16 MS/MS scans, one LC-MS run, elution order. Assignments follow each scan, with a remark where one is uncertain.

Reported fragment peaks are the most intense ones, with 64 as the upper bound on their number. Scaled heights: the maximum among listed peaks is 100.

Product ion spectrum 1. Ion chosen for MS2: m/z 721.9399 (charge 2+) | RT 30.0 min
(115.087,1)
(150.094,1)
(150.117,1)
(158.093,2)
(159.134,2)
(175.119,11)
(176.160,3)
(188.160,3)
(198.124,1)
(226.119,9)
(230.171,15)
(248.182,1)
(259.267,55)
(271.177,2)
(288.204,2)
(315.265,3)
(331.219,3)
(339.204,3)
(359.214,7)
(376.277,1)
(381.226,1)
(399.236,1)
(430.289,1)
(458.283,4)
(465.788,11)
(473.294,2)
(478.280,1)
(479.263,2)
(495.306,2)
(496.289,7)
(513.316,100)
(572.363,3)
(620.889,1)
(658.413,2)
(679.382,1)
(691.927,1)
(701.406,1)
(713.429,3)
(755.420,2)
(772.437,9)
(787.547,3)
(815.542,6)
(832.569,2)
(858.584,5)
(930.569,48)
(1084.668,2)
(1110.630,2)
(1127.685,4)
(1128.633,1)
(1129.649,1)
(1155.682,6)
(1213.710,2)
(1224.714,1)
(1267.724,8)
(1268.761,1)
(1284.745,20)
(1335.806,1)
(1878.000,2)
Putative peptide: (+229.16)-EVK(+229.16)DPQLR [secure]
Precursor error: -0.4 ppm
Explained intensity: 65%
Bond coverage: 6 of 7
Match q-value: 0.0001
Ion assignments: y1-NH3 at 158.093, y1 at 175.119, int PQ-CO at 198.124, int PQ at 226.119, whole tag at 230.171, y2-NH3 at 271.177, y2 at 288.204, a1 at 331.219, int PQL at 339.204, b1 at 359.214, y3-NH3 at 399.236, a2 at 430.289, b2 at 458.283, b4++ at 465.788, int K(+229.16)D at 473.294, y4-H2O at 495.306, y4-NH3 at 496.289, y4 at 513.316, int VK(+229.16)D at 572.363, parent-NH3++ at 713.429, a3 at 787.547, b3 at 815.542, b4 at 930.569, y7 at 1084.668, a6 at 1127.685, b6 at 1155.682, b7 at 1268.761

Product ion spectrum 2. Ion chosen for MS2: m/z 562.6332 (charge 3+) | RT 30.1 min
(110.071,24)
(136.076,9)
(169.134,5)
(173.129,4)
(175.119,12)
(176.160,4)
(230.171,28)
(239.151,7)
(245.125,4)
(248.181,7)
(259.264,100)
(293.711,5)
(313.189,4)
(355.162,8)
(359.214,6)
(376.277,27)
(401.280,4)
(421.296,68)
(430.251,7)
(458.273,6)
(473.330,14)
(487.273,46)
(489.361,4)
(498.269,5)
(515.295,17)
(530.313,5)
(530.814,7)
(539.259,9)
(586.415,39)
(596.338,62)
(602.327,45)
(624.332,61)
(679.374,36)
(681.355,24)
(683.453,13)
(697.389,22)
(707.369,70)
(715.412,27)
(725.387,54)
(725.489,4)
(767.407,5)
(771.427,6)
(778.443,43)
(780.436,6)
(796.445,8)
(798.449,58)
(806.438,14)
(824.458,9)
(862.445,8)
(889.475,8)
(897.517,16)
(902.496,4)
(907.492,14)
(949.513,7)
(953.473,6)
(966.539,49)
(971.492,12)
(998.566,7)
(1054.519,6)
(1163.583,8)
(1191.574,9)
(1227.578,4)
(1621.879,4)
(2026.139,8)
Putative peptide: (+229.16)-EAGHTVM(+15.99)ISGPVSR [secure]
Precursor error: +0.5 ppm
Explained intensity: 52%
Bond coverage: 11 of 13
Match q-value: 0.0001
Ion assignments: imm. H at 110.071, y1 at 175.119, whole tag at 230.171, y2-NH3 at 245.125, b1 at 359.214, b2 at 430.251, y4 at 458.273, b3 at 487.273, y5-NH3 at 498.269, y5 at 515.295, a4 at 596.338, y6 at 602.327, b4 at 624.332, a5 at 697.389, b5-H2O at 707.369, y7 at 715.412, b5 at 725.387, y8-CH4SO at 798.449, b6-H2O at 806.438, y8 at 862.445, y9-CH4SO at 897.517, b7-CH4SO at 907.492, b7-H2O at 953.473, b7 at 971.492, y10-CH4SO at 998.566

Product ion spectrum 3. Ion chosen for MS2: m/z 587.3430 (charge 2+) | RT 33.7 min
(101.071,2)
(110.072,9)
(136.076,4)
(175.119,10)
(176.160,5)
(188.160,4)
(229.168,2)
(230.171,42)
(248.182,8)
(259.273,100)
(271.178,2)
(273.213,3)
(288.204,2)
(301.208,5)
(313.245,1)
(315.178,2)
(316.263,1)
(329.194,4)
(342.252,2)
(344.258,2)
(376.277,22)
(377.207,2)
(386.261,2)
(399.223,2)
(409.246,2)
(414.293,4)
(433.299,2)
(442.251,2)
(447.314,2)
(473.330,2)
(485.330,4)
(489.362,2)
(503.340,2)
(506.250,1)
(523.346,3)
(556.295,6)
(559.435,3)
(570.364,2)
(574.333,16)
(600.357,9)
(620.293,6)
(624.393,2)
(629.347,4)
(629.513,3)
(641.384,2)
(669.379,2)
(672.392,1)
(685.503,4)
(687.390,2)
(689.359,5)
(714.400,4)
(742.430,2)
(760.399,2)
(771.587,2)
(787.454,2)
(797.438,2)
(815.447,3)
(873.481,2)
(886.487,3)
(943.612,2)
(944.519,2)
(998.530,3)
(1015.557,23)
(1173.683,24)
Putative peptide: (+229.16)-ALADNTALR [secure]
Precursor error: -0.2 ppm
Explained intensity: 35%
Bond coverage: 8 of 8
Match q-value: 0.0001
Ion assignments: y1 at 175.119, whole tag at 230.171, y2-NH3 at 271.178, a1 at 273.213, y2 at 288.204, b1 at 301.208, b2 at 414.293, b3 at 485.330, y5 at 574.333, b4 at 600.357, y6 at 689.359, b5 at 714.400, y7 at 760.399, a6 at 787.454, b6-H2O at 797.438, b6 at 815.447, y8 at 873.481, b7 at 886.487, parent at 1173.683

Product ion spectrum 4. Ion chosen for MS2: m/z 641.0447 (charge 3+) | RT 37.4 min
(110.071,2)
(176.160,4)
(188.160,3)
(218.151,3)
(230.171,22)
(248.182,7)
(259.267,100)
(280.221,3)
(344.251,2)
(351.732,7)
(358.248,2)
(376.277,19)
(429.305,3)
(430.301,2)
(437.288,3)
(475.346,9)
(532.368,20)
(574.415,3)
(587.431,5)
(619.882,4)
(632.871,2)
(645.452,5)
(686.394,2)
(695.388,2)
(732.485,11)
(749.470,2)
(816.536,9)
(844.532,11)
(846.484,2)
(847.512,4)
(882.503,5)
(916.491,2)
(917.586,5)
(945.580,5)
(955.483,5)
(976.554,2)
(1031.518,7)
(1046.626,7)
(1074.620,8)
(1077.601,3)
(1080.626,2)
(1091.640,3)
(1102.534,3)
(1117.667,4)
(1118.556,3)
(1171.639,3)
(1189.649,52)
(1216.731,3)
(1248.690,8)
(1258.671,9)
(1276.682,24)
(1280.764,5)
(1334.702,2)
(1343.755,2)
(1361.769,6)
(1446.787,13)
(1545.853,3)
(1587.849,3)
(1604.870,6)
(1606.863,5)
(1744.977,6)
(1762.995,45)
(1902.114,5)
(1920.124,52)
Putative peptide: (+229.16)-K(+229.16)QETEDSIGVK(+229.16) [secure]
Precursor error: -0.7 ppm
Explained intensity: 45%
Bond coverage: 10 of 10
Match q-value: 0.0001
Ion assignments: whole tag at 230.171, b2++ at 358.248, y1 at 376.277, y2 at 475.346, y3 at 532.368, b1 at 587.431, y4 at 645.452, b8++ at 695.388, y5 at 732.485, a3 at 816.536, b3 at 844.532, y6 at 847.512, a4 at 917.586, b4 at 945.580, y7 at 976.554, a5 at 1046.626, b5 at 1074.620, y8 at 1077.601, b6-H2O at 1171.639, b6 at 1189.649, a7 at 1248.690, b7-H2O at 1258.671, b7 at 1276.682, y10 at 1334.702, b9 at 1446.787, b10 at 1545.853

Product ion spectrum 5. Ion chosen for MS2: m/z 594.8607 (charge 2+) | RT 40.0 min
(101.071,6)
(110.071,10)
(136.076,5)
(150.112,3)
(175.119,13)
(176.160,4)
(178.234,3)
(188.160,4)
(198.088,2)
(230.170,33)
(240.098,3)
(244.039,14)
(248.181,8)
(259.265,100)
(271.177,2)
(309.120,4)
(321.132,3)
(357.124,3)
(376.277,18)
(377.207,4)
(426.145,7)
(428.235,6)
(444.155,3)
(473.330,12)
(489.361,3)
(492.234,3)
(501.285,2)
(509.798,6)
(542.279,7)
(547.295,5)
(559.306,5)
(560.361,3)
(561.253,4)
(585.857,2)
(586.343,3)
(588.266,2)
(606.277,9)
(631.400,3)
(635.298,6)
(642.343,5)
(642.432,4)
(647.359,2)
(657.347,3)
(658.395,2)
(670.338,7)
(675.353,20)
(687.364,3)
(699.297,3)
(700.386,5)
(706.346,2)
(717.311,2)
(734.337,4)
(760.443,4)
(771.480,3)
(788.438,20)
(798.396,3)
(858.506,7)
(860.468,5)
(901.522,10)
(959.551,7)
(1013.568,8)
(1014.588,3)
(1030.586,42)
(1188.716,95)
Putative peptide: (+229.16)-TSEQIIIR [secure]
Precursor error: -0.7 ppm
Explained intensity: 38%
Bond coverage: 7 of 7
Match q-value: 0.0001
Ion assignments: imm. Q at 101.071, y1 at 175.119, whole tag at 230.170, y2-NH3 at 271.177, b3 at 547.295, parent-H2O++ at 585.857, y5 at 642.432, a4 at 647.359, b4-H2O at 657.347, b4 at 675.353, a5 at 760.443, y6 at 771.480, b5 at 788.438, y7 at 858.506, b6 at 901.522, parent at 1188.716

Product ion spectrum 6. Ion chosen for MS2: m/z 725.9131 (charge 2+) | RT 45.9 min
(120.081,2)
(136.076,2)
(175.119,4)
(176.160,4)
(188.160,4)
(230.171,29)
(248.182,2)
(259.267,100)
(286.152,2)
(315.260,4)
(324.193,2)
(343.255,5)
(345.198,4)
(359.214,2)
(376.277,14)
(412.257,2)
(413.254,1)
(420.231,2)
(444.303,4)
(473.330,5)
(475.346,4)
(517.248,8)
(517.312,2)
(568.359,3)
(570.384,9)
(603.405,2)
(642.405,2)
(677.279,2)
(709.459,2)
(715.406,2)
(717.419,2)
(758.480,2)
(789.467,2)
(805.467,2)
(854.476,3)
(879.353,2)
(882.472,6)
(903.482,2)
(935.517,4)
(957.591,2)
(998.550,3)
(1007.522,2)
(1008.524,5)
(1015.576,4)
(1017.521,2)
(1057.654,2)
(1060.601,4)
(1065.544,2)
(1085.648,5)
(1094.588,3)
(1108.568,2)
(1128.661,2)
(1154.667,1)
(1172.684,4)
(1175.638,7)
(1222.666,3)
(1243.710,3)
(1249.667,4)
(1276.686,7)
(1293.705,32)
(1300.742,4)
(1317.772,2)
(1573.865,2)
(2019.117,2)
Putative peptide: (+229.16)-LTPTYETIQR [probable]
Precursor error: +5.9 ppm
Explained intensity: 17%
Bond coverage: 6 of 9
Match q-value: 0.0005
Ion assignments: imm. Y at 136.076, y1 at 175.119, whole tag at 230.171, y2-NH3 at 286.152, a1 at 315.260, b1 at 343.255, b2 at 444.303, y4 at 517.312, b4 at 642.405, b5 at 805.467, y8 at 1007.522, y9 at 1108.568

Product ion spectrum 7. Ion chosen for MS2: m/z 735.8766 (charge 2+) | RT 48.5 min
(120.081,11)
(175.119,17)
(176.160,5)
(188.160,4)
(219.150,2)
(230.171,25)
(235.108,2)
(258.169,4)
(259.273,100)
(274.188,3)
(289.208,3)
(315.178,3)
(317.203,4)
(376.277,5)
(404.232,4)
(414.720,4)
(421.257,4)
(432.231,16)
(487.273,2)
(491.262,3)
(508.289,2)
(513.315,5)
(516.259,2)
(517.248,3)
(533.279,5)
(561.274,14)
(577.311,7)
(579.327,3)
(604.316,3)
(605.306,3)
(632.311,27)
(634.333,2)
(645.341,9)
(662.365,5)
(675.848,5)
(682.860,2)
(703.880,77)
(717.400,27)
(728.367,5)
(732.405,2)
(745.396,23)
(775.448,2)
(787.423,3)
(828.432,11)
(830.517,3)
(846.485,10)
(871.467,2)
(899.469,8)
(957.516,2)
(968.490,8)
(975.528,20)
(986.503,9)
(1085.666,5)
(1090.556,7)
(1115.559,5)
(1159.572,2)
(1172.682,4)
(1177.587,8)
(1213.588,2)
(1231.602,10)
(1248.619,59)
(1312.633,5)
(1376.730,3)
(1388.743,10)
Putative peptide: (+229.16)-SDEAIM(+15.99)ASFVR [secure]
Precursor error: -0.0 ppm
Explained intensity: 52%
Bond coverage: 10 of 10
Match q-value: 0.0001
Ion assignments: imm. F at 120.081, y1 at 175.119, whole tag at 230.171, y2 at 274.188, a1 at 289.208, b1 at 317.203, a2 at 404.232, y3 at 421.257, b2 at 432.231, y4-NH3 at 491.262, y4 at 508.289, a3 at 533.279, b3 at 561.274, y5 at 579.327, a4 at 604.316, b4 at 632.311, y6-CH4SO at 662.365, parent-CH4SO++ at 703.880, a5 at 717.400, b5 at 745.396, y7-CH4SO at 775.448, b6-CH4SO at 828.432, y8-CH4SO at 846.485, b7-CH4SO at 899.469, y9-CH4SO at 975.528, b8-CH4SO at 986.503, y10-CH4SO at 1090.556

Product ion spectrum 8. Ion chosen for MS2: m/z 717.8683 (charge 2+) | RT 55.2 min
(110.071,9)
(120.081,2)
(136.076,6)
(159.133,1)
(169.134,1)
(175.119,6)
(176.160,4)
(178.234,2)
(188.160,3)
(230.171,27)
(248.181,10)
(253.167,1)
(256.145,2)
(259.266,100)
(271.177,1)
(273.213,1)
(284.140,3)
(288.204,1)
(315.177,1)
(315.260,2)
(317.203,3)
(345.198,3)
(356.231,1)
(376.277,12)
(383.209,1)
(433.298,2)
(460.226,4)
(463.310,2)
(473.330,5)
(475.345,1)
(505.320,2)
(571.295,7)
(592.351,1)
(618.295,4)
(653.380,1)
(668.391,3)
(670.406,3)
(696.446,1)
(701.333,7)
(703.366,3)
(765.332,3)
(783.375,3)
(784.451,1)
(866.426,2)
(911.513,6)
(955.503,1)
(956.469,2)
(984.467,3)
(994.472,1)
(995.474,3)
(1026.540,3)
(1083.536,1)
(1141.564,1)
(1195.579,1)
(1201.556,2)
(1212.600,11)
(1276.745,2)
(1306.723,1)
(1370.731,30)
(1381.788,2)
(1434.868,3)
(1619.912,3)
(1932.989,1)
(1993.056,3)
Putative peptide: (+229.16)-DDTGM(+15.99)PWVLR [probable]
Precursor error: +3.1 ppm
Explained intensity: 22%
Bond coverage: 6 of 9
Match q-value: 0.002
Ion assignments: y1 at 175.119, whole tag at 230.171, y2-NH3 at 271.177, y2 at 288.204, a1 at 317.203, b1 at 345.198, b2 at 460.226, b4 at 618.295, y5-NH3 at 653.380, y5 at 670.406, b5-CH4SO at 701.333, b5 at 765.332, y8-CH4SO at 911.513, b7-CH4SO at 984.467, y9-CH4SO at 1026.540, b8-CH4SO at 1083.536

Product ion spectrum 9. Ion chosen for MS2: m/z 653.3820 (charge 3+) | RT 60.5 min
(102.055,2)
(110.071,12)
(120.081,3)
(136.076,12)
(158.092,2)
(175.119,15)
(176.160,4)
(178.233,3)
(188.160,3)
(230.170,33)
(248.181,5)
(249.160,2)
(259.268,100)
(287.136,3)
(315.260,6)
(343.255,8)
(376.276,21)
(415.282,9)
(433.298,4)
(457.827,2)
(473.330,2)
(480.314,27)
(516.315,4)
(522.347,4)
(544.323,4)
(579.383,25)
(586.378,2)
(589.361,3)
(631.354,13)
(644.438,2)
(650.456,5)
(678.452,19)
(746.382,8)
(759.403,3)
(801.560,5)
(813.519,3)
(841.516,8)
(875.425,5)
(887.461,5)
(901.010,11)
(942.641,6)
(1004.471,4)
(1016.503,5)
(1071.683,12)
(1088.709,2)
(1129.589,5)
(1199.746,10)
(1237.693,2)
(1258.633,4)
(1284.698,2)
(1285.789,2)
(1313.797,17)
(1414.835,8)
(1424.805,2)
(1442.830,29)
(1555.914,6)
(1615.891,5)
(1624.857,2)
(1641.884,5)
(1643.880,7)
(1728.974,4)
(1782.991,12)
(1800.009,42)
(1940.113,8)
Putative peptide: (+229.16)-LK(+229.16)ELEQNEIVER [secure]
Precursor error: -0.4 ppm
Explained intensity: 33%
Bond coverage: 10 of 11
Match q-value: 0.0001
Ion assignments: imm. E at 102.055, y1-NH3 at 158.092, y1 at 175.119, whole tag at 230.170, y2-NH3 at 287.136, a1 at 315.260, b1 at 343.255, b3++ at 415.282, y4 at 516.315, y6 at 759.403, a3 at 801.560, y7 at 887.461, b4 at 942.641, y8 at 1016.503, b5 at 1071.683, y9 at 1129.589, b6 at 1199.746, y10 at 1258.633, a7 at 1285.789, b7 at 1313.797, a8 at 1414.835, b8 at 1442.830, b9 at 1555.914, y11 at 1615.891

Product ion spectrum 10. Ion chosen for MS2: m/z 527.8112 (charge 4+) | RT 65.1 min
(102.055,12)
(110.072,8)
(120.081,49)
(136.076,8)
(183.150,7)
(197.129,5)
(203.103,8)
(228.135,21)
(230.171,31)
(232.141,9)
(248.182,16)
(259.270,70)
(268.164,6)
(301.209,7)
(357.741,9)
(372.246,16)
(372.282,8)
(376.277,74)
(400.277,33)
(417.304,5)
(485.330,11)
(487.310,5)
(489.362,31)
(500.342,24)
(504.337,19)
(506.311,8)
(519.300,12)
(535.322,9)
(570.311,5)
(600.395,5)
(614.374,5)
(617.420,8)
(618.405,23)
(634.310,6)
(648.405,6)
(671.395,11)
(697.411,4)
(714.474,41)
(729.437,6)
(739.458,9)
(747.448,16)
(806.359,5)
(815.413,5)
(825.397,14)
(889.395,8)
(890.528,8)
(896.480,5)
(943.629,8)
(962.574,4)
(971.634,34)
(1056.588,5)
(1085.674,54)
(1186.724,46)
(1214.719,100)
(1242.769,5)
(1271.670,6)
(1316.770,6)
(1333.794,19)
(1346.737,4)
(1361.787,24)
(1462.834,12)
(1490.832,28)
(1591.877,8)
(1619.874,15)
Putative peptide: (+229.16)-AAIEK(+229.16)NEFEEIK(+229.16) [secure]
Precursor error: +1.1 ppm
Explained intensity: 58%
Bond coverage: 11 of 11
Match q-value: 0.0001
Ion assignments: imm. E at 102.055, imm. F at 120.081, whole tag at 230.171, b1 at 301.209, b2 at 372.246, y1 at 376.277, b3 at 485.330, int EK(+229.16) at 487.310, y2 at 489.362, y3-H2O at 600.395, b4 at 614.374, y3 at 618.405, y4-H2O at 729.437, y4 at 747.448, b5 at 971.634, b6 at 1085.674, a7 at 1186.724, b7 at 1214.719, a8 at 1333.794, b8 at 1361.787, a9 at 1462.834, b9 at 1490.832, a10 at 1591.877, b10 at 1619.874

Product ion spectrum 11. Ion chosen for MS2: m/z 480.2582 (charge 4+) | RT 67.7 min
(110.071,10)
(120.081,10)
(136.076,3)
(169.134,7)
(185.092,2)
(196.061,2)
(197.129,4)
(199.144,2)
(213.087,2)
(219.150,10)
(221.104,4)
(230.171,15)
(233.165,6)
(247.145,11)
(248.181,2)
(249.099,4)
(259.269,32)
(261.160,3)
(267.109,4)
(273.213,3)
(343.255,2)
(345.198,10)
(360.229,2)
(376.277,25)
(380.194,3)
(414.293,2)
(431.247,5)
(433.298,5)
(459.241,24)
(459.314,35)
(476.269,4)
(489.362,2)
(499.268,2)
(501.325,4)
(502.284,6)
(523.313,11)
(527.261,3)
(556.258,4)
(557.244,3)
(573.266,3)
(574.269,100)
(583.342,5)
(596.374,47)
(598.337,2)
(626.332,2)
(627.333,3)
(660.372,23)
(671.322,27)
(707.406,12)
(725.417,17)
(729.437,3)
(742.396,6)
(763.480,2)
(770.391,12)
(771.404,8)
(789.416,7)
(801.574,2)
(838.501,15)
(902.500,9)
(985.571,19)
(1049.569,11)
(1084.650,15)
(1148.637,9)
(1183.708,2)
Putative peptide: (+229.16)-DNDPVVFLEHM(+15.99)K(+229.16) [secure]
Precursor error: -1.8 ppm
Explained intensity: 81%
Bond coverage: 11 of 11
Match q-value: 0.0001
Ion assignments: imm. H at 110.071, imm. F at 120.081, int PV-CO at 169.134, int DP-CO at 185.092, int PV at 197.129, int VV at 199.144, int DP at 213.087, int VF-CO at 219.150, whole tag at 230.171, int FL-CO at 233.165, int VF at 247.145, int EH-H2O at 249.099, int FL at 261.160, int EH at 267.109, b1 at 345.198, int VFL at 360.229, y1 at 376.277, int LEH at 380.194, a2 at 431.247, b2 at 459.241, y2-CH4SO at 459.314, y2 at 523.313, int FLEH at 527.261, b3-H2O at 556.258, b3-NH3 at 557.244, b3 at 574.269, y3-CH4SO at 596.374, y3 at 660.372, b4 at 671.322, y4-CH4SO at 725.417, a5 at 742.396, b5 at 770.391, y4-H2O at 771.404, y4 at 789.416, y5-CH4SO at 838.501, y5 at 902.500, y6-CH4SO at 985.571, y6 at 1049.569, y7 at 1148.637, y8-CH4SO at 1183.708

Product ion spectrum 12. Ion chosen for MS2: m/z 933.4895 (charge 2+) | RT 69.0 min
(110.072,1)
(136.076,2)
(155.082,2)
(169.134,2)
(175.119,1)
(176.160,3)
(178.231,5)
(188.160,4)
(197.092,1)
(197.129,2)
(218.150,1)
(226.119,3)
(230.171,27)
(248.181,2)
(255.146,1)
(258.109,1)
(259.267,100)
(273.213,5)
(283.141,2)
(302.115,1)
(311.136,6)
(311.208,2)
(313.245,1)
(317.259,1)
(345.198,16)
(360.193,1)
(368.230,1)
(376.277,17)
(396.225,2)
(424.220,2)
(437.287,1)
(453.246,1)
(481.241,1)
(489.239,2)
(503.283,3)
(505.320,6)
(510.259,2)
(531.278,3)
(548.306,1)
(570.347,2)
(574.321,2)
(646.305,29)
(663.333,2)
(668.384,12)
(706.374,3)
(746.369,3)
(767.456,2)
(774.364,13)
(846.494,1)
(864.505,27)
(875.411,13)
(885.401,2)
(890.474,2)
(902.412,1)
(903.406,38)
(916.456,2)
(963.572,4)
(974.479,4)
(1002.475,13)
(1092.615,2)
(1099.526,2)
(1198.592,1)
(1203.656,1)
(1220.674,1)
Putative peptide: (+229.16)-DWDQEVPVYEK(+229.16) [secure]
Precursor error: +1.7 ppm
Explained intensity: 60%
Bond coverage: 10 of 10
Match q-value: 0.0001
Ion assignments: imm. Y at 136.076, int VP-CO at 169.134, int VP at 197.129, whole tag at 230.171, int QE at 258.109, int WD at 302.115, b1 at 345.198, int PVY at 360.193, y1 at 376.277, int PVYE at 489.239, a2 at 503.283, y2 at 505.320, b2 at 531.278, b3 at 646.305, y3 at 668.384, a4 at 746.369, y4 at 767.456, b4 at 774.364, y5-H2O at 846.494, y5 at 864.505, a5 at 875.411, b5-H2O at 885.401, b5 at 903.406, y6 at 963.572, a6 at 974.479, b6 at 1002.475, y7 at 1092.615, b7 at 1099.526, b8 at 1198.592, y8-NH3 at 1203.656, y8 at 1220.674

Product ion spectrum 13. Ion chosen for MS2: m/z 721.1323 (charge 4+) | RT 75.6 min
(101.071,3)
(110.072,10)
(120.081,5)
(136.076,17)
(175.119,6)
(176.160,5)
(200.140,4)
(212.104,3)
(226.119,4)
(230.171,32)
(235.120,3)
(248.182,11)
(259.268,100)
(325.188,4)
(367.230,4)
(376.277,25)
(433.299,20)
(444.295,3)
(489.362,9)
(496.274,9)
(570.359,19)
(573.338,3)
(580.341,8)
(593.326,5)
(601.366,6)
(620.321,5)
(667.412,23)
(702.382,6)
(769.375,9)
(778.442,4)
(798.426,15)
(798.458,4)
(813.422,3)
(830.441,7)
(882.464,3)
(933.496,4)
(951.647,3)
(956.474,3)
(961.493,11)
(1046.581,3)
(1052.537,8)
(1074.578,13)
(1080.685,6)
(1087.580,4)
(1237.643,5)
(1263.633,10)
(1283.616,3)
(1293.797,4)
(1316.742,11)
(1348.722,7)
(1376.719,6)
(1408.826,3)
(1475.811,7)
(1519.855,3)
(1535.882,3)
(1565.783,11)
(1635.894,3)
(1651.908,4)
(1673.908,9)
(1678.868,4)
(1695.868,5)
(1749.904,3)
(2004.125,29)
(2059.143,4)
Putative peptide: (+229.16)-NLQNTDHPNIVYGVGTVQEEVGLR [probable]
Precursor error: +2.4 ppm
Explained intensity: 21%
Bond coverage: 10 of 23
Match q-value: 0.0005
Ion assignments: imm. Q at 101.071, imm. H at 110.072, imm. Y at 136.076, y1 at 175.119, whole tag at 230.171, y4 at 444.295, y5 at 573.338, y6 at 702.382, y7 at 830.441, b7 at 1052.537, y10 at 1087.580, b9 at 1263.633, a10 at 1348.722, b10 at 1376.719, b13 at 1695.868

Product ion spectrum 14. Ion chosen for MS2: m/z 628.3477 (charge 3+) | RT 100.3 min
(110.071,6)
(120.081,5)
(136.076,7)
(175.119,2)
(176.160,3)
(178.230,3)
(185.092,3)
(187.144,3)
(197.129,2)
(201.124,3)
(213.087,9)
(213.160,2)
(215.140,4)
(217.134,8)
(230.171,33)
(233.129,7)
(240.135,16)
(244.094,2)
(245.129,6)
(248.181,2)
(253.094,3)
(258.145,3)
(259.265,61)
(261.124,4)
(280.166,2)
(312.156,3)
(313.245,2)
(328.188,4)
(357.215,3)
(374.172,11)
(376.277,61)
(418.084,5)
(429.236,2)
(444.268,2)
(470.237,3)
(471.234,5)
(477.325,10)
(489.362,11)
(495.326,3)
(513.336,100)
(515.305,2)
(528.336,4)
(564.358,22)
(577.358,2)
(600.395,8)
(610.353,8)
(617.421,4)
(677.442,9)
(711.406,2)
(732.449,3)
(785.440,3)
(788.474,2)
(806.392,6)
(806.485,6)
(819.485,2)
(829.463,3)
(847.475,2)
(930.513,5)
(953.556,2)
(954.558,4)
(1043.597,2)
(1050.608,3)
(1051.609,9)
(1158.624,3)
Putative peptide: (+229.16)-LAYIEAGAELGEVYR [uncertain]
Ion assignments: imm. Y at 136.076, y1 at 175.119, whole tag at 230.171, y5++ at 312.156, b3 at 577.358, b5 at 819.485

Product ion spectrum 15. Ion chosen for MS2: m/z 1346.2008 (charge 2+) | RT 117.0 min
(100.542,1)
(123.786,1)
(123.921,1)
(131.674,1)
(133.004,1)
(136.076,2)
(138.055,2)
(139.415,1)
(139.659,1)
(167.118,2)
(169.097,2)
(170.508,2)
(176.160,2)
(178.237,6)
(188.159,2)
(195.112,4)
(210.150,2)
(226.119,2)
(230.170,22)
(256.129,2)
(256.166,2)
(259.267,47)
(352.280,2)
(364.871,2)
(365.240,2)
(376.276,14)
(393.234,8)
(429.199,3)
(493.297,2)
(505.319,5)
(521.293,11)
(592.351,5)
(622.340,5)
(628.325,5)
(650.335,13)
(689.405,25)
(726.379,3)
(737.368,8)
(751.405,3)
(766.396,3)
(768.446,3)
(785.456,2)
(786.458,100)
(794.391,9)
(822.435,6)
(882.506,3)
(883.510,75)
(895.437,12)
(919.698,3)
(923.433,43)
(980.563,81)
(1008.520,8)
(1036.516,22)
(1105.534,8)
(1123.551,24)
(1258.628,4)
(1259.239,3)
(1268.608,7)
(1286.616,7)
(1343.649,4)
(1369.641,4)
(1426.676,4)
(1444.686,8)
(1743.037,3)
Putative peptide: (+229.16)-YQESGELSYTGPAVPPPPSEK(+229.16) [secure]
Precursor error: +0.9 ppm
Explained intensity: 82%
Bond coverage: 17 of 20
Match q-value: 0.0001
Ion assignments: imm. Y at 136.076, int PP-CO at 167.118, int PA at 169.097, int PP at 195.112, int GPA at 226.119, whole tag at 230.170, int TGP at 256.129, a1 at 365.240, y1 at 376.276, b1 at 393.234, a2 at 493.297, y2 at 505.319, b2 at 521.293, y3 at 592.351, a3 at 622.340, b3 at 650.335, y4 at 689.405, b4 at 737.368, a5 at 766.396, y5-H2O at 768.446, y5 at 786.458, b5 at 794.391, y6 at 883.510, a6 at 895.437, b6 at 923.433, y7 at 980.563, a7 at 1008.520, b7 at 1036.516, b8-H2O at 1105.534, b8 at 1123.551, b9-H2O at 1268.608, b9 at 1286.616, b10-H2O at 1369.641, b11-H2O at 1426.676, b11 at 1444.686

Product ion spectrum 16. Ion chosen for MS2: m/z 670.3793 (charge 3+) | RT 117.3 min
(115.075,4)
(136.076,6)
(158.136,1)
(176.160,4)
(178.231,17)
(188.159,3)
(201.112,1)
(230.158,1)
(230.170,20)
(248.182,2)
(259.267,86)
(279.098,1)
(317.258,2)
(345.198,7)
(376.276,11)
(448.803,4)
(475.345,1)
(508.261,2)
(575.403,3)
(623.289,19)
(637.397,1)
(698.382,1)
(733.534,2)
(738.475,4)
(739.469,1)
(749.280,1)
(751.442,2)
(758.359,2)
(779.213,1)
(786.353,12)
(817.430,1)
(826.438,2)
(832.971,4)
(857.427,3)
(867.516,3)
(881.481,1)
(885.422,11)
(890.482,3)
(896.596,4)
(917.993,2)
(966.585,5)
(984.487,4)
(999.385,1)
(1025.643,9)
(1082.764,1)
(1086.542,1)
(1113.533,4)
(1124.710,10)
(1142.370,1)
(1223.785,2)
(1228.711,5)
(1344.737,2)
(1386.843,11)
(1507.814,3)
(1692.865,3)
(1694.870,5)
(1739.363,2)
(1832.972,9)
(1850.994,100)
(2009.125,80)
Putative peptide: (+229.16)-DYDYVVEYK(+229.16)K(+229.16) [secure]
Precursor error: +1.7 ppm
Explained intensity: 45%
Bond coverage: 9 of 9
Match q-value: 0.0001
Ion assignments: imm. Y at 136.076, whole tag at 230.170, b1 at 345.198, y1 at 376.276, y3++ at 448.803, b2 at 508.261, b3 at 623.289, y2 at 733.534, y8++ at 751.442, a4 at 758.359, b4 at 786.353, b9++ at 817.430, y9++ at 832.971, a5 at 857.427, b5 at 885.422, y3 at 896.596, b6 at 984.487, y4 at 1025.643, b7 at 1113.533, y5 at 1124.710, y6 at 1223.785, y7 at 1386.843, parent at 2009.125

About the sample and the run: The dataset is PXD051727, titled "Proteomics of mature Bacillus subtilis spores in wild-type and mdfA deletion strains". The sample was obtained from Bacillus subtilis PY79. Protein digestion was performed with trypsin. Instrument | Orbitrap Fusion.